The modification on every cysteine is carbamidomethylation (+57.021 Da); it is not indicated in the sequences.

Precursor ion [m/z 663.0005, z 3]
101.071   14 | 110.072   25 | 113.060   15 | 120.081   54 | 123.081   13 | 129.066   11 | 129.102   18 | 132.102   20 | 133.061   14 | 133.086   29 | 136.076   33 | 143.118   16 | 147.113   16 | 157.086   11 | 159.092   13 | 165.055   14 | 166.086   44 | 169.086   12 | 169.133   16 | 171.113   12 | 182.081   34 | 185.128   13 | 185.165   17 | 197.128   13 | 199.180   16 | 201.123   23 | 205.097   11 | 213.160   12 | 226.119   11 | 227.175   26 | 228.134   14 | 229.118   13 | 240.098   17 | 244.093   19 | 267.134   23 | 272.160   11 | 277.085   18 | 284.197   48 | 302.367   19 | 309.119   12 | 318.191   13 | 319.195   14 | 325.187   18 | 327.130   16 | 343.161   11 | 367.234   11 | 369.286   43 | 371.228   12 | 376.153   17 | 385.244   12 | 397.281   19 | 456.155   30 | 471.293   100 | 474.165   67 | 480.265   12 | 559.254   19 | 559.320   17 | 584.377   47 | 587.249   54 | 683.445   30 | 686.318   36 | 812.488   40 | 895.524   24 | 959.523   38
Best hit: [-17.0265]-QQSM[+15.9949]LVDQVM[+15.9949]EVLPGAVK - almost certain, 99%
Modified residues: cyclisation to pyroglutamate on the N-terminus, oxidation on M4 and oxidation on M10 | Bonds covered: 11 of 17 | Species: Legionella pneumophila | Observed mass: 1985.980 Da | Residues the ladder does not order: Q1-Q2, D7-V9, P14-V17
Peak assignments:
m/z 147.113: y1 +K
m/z 471.293: y5
m/z 584.377: y6 +L
m/z 683.445: y7 +V
m/z 812.488: y8 +E
m/z 959.523: y9 +M[+15.9949]
m/z 480.265: y9²⁺
m/z 240.098: b2 +[-17.0265]-QQ
m/z 327.130: b3 +S
m/z 474.165: b4 +M[+15.9949]
m/z 587.249: b5 +L
m/z 686.318: b6 +V
m/z 129.102: y1-H2O
m/z 895.524: y9-CH4SO
m/z 309.119: b3-H2O
m/z 456.155: b4-H2O
m/z 559.254: a5
m/z 226.119: int. PGA
m/z 228.134: int. GAV
m/z 325.187: int. PGAV
m/z 343.161: int. VDQ
m/z 367.234: int. VLPG
m/z 376.153: int. VM[+15.9949]E
m/z 101.071: imm. Q

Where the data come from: The analysed material came from Legionella pneumophila. Peptides were produced with trypsin as the protease. For these measurements the instrument was Q Exactive and fragmentation was done by HCD.